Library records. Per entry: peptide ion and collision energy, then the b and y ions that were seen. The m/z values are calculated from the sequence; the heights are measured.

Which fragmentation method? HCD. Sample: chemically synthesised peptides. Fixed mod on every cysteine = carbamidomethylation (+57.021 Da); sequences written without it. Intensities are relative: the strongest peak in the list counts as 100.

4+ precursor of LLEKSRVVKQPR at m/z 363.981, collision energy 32
136.589 : 3.0 (y2 2+)
175.119 : 28.0 (y1)
227.175 : 6.0 (b2)
264.666 : 2.0 (y4 2+)
272.172 : 51.0 (y2)
364.227 : 5.0 (b6 2+)
366.568 : 5.0 (y9 3+)
394.584 : 2.0 (b10 3+)
400.230 : 19.0 (y3)
409.582 : 9.0 (y10 3+)
413.761 : 4.0 (b7 2+)
441.785 : 3.0 (y7 2+)
447.277 : 36.0 (y11 3+)
463.295 : 2.0 (b8 2+)
485.301 : 49.0 (y8 2+)
527.343 : 2.0 (b9 2+)
528.325 : 21.0 (y4)
549.349 : 100.0 (y9 2+)
613.870 : 80.0 (y10 2+)
627.394 : 4.0 (y5)
726.462 : 3.0 (y6)

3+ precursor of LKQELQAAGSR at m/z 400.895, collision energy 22
175.119 : 3.0 (y1)
195.608 : 8.0 (y4 2+)
231.127 : 5.0 (y5 2+)
242.186 : 5.0 (b2)
250.147 : 1.0 (b4 2+)
262.151 : 4.0 (y2)
295.156 : 5.0 (y6 2+)
306.689 : 9.0 (b5 2+)
319.172 : 57.0 (y3)
351.698 : 1.0 (y7 2+)
370.245 : 3.0 (b3)
370.719 : 16.0 (b6 2+)
390.210 : 65.0 (y4)
406.237 : 8.0 (b7 2+)
441.756 : 1.0 (b8 2+)
461.247 : 100.0 (y5)
480.249 : 2.0 (y9 2+)
499.287 : 16.0 (b4)
544.296 : 20.0 (y10 2+)
589.305 : 15.0 (y6)
612.372 : 14.0 (b5)
740.430 : 7.0 (b6)
811.467 : 5.0 (b7)

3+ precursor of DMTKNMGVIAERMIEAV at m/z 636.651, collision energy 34
118.086 : 100.0 (y1)
189.123 : 82.0 (y2)
247.075 : 17.0 (b2)
318.166 : 9.0 (y3)
348.122 : 11.0 (b3)
389.665 : 5.0 (b7 2+)
439.199 : 5.0 (b8 2+)
476.217 : 4.0 (b4)
590.260 : 12.0 (b5)
673.831 : 19.0 (b12 2+)
718.392 : 6.0 (y6)
721.301 : 8.0 (b6)
739.352 : 30.0 (b13 2+)
778.322 : 26.0 (b7)
795.894 : 20.0 (b14 2+)
831.439 : 4.0 (y15 2+)
847.434 : 24.0 (y7)
860.415 : 57.0 (b15 2+)
877.391 : 40.0 (b8)
895.934 : 21.0 (b16 2+)
918.471 : 50.0 (y8)
990.475 : 6.0 (b9)
1031.555 : 18.0 (y9)

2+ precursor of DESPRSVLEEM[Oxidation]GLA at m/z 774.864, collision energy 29
203.139 : 23.0 (y2)
245.077 : 36.0 (b2)
260.160 : 11.0 (y3)
332.109 : 17.0 (b3)
407.196 : 13.0 (y4)
442.727 : 3.0 (b8 2+)
507.249 : 8.0 (b9 2+)
536.238 : 12.0 (y5)
571.770 : 41.0 (b10 2+)
585.263 : 11.0 (b5)
645.288 : 33.0 (b11 2+)
665.281 : 17.0 (y6)
672.295 : 6.0 (b6)
673.798 : 53.0 (b12 2+)
730.340 : 7.0 (b13 2+)
771.363 : 41.0 (b7)
778.365 : 3.0 (y7)
884.447 : 93.0 (b8)
1013.490 : 100.0 (b9)
1142.532 : 72.0 (b10)
1217.620 : 7.0 (y11)
1289.568 : 25.0 (b11)
1346.589 : 64.0 (b12)